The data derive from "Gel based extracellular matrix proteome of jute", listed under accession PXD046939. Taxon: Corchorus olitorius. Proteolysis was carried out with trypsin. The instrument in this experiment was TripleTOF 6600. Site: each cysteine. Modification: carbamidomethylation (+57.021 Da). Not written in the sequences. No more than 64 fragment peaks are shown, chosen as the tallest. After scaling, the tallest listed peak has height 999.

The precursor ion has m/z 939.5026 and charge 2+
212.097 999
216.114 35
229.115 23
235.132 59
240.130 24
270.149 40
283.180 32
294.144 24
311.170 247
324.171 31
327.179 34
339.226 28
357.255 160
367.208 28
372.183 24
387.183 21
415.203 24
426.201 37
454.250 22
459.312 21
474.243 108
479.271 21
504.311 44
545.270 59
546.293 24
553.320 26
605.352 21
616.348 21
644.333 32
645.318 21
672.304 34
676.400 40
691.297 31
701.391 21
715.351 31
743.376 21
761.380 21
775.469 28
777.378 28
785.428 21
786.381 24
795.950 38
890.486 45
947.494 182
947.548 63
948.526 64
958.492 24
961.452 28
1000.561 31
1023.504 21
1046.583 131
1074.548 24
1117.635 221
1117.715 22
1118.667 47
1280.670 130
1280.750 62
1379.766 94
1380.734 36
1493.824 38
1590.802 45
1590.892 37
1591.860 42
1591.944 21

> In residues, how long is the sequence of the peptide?
The peptide is 18 residues long.

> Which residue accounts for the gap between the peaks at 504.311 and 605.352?
A difference of 101.041 is observed; it matches threonine (T), residue mass 101.048.

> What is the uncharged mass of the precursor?
The calculation (m/z − 1.00728) × 2 returns 1876.991 Da.

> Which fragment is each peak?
{"y3": 357.255, "y4": 504.311, "y5": 605.352, "y6": 676.400, "y7": 775.469, "y8": 890.486, "y9": 947.494, "y10": 1046.583, "y11": 1117.635, "y12": 1280.670, "y13": 1379.766, "y14": 1493.824, "y15": 1590.892, "y15++": 795.950, "b7": 761.380, "b3-H2O": 270.149, "b4-H2O": 367.208, "b7-H2O": 743.376, "int(VPN)": 311.170, "int(DVAT)": 387.183, "int(PNVYA)": 545.270, "int(PNVYAV)": 644.333}

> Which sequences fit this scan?
TSVPNVYAVGDVATFPLK - very high, 99%

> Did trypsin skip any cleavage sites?
Missed sites: 0.

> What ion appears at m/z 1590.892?
At m/z 1590.892: y15, corresponding to the last 15 residues (PNVYAVGDVATFPLK), charge 1+.